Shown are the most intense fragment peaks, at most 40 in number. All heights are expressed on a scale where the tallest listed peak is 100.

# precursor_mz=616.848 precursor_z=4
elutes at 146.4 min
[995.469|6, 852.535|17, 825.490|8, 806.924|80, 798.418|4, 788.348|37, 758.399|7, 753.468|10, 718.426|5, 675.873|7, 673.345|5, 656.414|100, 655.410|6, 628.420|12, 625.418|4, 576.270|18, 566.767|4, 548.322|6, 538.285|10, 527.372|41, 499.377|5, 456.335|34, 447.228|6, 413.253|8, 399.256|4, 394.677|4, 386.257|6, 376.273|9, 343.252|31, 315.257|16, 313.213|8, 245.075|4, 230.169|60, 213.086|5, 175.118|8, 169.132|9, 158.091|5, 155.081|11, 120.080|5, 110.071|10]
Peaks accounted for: 175.118 (y1); 447.228 (y4); 576.270 (y5); 788.348 (y7); 394.677 (y7(2+)); 673.345 (y10(2+)); 758.399 (y12(2+)); 806.924 (y13(2+)); 538.285 (y13(3+)); 343.252 (b1); 456.335 (b2); 527.372 (b3); 656.414 (b4); 753.468 (b5); 852.535 (b6); 158.091 (y1-17); 315.257 (a1); 499.377 (a3); 628.420 (a4); 155.081 (int. PG); 213.086 (int. PD); 245.075 (int. DE); 625.418 (int. PGIK[TMT6plex]); 230.169 (tag ion)
Peptide: [TMT6plex]-LLAEPVPGIK[TMT6plex]AEPDESNAR (firm, 99%)
Chemical formula: C103[13C]8H184N26[15N]2O34
Intensity explained: 84%
Cleavages seen: 12 of 18
Precursor neutral mass: 2463.363 Da
Order not fixed by the main ion series: G8-I9, K10-E12, P13-D14, S16-A18

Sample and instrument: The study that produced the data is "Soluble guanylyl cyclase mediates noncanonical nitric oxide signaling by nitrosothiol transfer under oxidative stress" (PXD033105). Species in the dataset: Mus musculus and Rattus norvegicus. Peptides were generated by digestion with trypsin. The instrument in this experiment was Q Exactive HF.